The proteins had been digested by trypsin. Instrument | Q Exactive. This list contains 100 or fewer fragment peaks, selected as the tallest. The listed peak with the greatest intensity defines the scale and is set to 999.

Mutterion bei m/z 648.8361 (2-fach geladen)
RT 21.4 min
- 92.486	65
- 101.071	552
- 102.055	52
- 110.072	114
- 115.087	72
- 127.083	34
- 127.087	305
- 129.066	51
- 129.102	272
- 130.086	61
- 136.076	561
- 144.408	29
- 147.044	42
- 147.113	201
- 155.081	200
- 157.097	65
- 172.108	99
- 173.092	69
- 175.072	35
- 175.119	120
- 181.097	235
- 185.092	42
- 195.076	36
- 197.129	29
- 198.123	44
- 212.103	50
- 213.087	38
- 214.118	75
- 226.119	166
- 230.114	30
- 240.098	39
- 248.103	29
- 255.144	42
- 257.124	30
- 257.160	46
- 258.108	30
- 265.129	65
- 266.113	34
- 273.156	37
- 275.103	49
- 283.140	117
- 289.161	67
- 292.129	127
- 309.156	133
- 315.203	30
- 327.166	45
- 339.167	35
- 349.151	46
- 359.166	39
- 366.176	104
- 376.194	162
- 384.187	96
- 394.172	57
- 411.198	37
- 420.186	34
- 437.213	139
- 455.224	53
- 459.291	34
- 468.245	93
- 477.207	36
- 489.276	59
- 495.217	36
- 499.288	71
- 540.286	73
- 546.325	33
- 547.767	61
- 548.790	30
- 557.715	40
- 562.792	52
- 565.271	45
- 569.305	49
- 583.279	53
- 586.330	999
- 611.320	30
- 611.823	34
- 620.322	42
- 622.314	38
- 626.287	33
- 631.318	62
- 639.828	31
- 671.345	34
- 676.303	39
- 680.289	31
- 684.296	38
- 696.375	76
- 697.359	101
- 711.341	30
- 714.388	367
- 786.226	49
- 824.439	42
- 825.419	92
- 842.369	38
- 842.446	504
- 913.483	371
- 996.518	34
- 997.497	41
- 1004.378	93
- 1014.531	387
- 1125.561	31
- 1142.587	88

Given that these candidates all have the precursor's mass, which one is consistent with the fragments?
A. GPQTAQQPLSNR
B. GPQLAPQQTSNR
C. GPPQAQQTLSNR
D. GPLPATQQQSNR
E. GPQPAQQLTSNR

A fits best. Counting the matched b and y ions gives 17 for A, 8 for B, 7 for C, 6 for D and 8 for E.

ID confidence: 99%
Identified fragments: 101.071 = imm(Q), 127.087 = a2, 155.081 = b2, 173.092 = TA internal, 175.119 = y1, 198.123 = PQ-CO internal, 212.103 = QT-H2O internal, 226.119 = PQ internal, 230.114 = QT internal, 255.144 = a3, 257.124 = QQ internal, 265.129 = b3-H2O, 266.113 = b3-NH3, 283.140 = b3, 289.161 = y2, 309.156 = PQT-H2O internal, 327.166 = PQT internal, 359.166 = y3-NH3, 366.176 = b4-H2O, 376.194 = y3, 384.187 = b4, 437.213 = b5-H2O, 455.224 = b5, 489.276 = y4, 562.792 = y10-H2O 2+, 565.271 = b6-H2O, 569.305 = y5-NH3, 583.279 = b6, 586.330 = y5, 611.320 = y11-H2O 2+, 611.823 = y11-H2O 2+ M+1, 620.322 = y11 2+, 639.828 = p-H2O 2+, 696.375 = y6-H2O, 697.359 = y6-NH3, 711.341 = b7, 714.388 = y6, 824.439 = y7-H2O, 825.419 = y7-NH3, 842.446 = y7, 913.483 = y8, 996.518 = y9-H2O, 997.497 = y9-NH3, 1014.531 = y9, 1125.561 = y10-NH3, 1142.587 = y10